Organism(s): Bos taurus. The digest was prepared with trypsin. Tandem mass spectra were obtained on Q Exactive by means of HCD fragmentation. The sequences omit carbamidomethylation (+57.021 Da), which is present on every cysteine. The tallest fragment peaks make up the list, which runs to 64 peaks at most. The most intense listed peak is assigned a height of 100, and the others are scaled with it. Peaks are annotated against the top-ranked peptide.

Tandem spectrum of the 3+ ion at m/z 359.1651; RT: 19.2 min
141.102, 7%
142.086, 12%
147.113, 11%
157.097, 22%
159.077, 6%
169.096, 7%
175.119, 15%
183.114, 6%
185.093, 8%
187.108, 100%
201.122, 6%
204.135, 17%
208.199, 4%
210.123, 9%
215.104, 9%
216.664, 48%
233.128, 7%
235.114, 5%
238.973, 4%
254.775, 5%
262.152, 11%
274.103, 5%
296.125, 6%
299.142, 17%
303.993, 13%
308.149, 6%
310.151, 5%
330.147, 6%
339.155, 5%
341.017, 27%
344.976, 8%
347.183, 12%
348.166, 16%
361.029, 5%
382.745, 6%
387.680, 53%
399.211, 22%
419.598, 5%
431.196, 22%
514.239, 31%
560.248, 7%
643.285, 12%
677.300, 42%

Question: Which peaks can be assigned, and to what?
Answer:
175.119: y1 +R
262.152: y2 +S
399.211: y3 +H
514.239: y4 +D
677.300: y5 +Y
339.155: y5++
387.680: y6++ +P
431.196: y7++ +S
215.104: b2 +DV
330.147: y5-H2O++
187.108: a2
157.097: internal-SP-CO
185.093: internal-SP

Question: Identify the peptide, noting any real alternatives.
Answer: DVSPYDHSR (99%)

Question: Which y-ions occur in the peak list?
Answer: y1, y2, y3, y4, y5, y6 and y7.

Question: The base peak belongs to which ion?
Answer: Peak at m/z 187.108, assigned a2: the first 2 residues (DV), charge 1+, minus CO.

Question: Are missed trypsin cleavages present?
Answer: The peptide contains none.